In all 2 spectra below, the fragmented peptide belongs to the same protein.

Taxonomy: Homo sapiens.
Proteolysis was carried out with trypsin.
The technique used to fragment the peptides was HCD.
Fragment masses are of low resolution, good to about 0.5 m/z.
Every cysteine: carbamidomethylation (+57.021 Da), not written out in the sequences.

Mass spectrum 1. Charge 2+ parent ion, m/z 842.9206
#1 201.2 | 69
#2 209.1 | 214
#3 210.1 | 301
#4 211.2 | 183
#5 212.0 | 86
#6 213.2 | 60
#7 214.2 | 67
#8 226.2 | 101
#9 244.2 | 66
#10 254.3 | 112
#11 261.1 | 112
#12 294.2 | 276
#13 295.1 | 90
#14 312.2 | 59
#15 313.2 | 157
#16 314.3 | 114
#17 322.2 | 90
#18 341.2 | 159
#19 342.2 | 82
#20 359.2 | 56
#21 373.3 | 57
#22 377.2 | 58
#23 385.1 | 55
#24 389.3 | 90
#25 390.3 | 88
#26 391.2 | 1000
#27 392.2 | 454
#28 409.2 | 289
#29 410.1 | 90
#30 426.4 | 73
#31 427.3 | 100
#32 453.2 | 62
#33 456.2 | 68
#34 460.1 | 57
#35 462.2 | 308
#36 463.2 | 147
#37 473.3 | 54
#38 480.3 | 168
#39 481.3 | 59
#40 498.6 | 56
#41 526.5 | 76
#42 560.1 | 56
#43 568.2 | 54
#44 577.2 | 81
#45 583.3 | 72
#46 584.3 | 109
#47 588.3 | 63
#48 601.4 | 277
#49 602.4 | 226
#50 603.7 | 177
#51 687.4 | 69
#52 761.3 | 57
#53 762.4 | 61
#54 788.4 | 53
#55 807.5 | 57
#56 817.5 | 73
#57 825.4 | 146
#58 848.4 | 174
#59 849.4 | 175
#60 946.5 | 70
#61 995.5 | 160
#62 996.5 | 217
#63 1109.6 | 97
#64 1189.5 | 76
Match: [-17.0265]-QPISAPLFSCPDKNK, probability 0.99
Peak labels: 391.2 -> b4-H2O; 462.2 -> b5-H2O; 409.2 -> b4; 601.4 -> y5; 294.2 -> a3; 209.1 -> b2; 848.4 -> y7; 480.3 -> b5; 995.5 -> y8; 261.1 -> y2; 584.3 -> y5-NH3; 410.1 -> b4 13C; 322.2 -> b3; 389.3 -> y3; 577.2 -> b6; 583.3 -> y5-H2O; 244.2 -> y2-NH3; 481.3 -> b5 13C; 761.3 -> y6

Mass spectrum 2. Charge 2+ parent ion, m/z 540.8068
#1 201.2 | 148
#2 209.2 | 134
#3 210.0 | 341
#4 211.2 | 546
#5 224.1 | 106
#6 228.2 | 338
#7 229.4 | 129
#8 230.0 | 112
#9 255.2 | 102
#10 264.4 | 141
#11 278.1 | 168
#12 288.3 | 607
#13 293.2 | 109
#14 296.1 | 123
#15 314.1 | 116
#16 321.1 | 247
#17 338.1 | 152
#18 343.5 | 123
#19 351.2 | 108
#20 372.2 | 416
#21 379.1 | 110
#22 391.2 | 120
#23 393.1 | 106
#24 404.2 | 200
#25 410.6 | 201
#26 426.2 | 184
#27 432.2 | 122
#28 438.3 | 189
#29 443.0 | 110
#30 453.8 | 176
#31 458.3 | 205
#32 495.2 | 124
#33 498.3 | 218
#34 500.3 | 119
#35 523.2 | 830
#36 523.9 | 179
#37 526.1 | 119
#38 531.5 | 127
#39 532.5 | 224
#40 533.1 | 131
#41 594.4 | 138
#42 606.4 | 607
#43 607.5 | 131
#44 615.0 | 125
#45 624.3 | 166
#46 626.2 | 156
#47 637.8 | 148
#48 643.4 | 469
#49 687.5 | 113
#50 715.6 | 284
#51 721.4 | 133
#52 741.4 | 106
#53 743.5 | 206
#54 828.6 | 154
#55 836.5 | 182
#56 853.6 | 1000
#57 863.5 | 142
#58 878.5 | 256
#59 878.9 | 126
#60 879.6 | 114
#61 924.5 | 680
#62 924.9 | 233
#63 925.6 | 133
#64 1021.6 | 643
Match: RAPLPAHYR, probability 0.99
Peak labels: 853.6 -> y7; 924.5 -> y8; 606.4 -> b6; 211.2 -> b2-NH3; 643.4 -> y5; 228.2 -> b2; 743.5 -> b7; 458.3 -> y3-NH3; 438.3 -> b4; 836.5 -> y7-NH3; 607.5 -> b6 13C

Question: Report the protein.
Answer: Glucocorticoid-induced transcript 1 protein (GLCCI1, Q86VQ1).

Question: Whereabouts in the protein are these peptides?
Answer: RAPLPAHYR (331-339), QPISAPLFSCPDKNK (436-450).

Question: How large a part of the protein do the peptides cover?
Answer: The coverage comes to 24 of 547 residues, or 4%.